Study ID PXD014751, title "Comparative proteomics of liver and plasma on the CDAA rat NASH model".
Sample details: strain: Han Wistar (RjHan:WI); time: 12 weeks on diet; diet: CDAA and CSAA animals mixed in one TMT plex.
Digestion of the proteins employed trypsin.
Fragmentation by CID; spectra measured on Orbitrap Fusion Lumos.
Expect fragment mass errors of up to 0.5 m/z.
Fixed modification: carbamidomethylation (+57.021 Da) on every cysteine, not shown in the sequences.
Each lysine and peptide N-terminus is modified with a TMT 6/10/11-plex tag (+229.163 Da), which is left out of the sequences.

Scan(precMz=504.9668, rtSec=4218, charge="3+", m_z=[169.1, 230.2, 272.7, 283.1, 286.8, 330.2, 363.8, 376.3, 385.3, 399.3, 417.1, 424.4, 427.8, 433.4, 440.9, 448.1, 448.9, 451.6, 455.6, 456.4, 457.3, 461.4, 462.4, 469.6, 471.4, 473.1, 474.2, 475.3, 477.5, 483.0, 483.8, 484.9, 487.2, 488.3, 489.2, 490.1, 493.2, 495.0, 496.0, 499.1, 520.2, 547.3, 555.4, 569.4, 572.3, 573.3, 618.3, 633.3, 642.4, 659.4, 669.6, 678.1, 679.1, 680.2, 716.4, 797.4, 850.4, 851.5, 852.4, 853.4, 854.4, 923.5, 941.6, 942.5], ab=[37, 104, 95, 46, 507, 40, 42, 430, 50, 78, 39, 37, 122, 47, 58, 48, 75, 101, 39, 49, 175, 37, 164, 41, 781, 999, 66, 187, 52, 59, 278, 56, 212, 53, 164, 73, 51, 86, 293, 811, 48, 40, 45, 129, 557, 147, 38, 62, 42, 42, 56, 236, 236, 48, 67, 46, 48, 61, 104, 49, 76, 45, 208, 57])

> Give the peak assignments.
m/z 376.3: y1
m/z 475.3: y2
m/z 659.4: y4
m/z 330.2: y4++
m/z 716.4: y5
m/z 363.8: b5++
m/z 797.4: b6
m/z 399.3: b6++
m/z 854.4: b7
m/z 427.8: b7++
m/z 569.4: b10++
m/z 457.3: y2-H2O
m/z 642.4: y4-NH3
m/z 286.8: b3++ or y3++
m/z 462.4: b8-H2O++ or y8-H2O++
m/z 471.4: y8++ or b8++
m/z 572.3: b3 or y3
m/z 941.6: y8 or b8
m/z 499.1: precursor-H2O+++

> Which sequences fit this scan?
RGEPGAGSPVK (confidence 99%)

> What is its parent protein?
5-oxoprolinase (Oplah, P97608), residues 144 to 154.

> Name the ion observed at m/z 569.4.
The annotation at m/z 569.4 is b10++, which stands for the first 10 residues (RGEPGAGSPV), charge 2+.